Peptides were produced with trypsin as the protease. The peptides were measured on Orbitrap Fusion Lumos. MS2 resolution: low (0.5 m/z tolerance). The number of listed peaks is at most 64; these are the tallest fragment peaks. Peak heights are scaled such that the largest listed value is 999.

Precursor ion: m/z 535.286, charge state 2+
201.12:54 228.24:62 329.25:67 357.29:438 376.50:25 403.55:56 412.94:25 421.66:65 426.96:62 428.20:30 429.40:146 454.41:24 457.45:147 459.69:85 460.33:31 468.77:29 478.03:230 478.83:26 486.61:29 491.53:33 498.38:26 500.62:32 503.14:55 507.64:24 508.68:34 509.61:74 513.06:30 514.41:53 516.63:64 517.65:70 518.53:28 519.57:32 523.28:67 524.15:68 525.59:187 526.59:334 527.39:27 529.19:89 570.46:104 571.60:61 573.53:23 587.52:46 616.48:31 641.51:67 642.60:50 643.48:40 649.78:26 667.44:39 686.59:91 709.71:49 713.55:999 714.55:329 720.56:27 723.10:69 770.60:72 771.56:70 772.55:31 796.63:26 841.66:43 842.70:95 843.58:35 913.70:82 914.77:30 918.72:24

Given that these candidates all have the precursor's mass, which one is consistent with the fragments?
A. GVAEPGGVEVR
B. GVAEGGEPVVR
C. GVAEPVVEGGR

GVAEPGGVEVR, option A. Matched ions (b and y): 12 for A, 8 for B and 10 for C.

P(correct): 99%
Peak labels: 403.55 [y3]; 616.48 [y6]; 713.55 [y7]; 842.70 [y8]; 913.70 [y9]; 457.45 [y9^2]; 228.24 [b3]; 357.29 [b4]; 454.41 [b5]; 667.44 [b8]; 796.63 [b9]; 329.25 [a4]; 526.59 [precursor-H2O^2]; 714.55 [y7 iso1]; 843.58 [y8 iso1]; 914.77 [y9 iso1]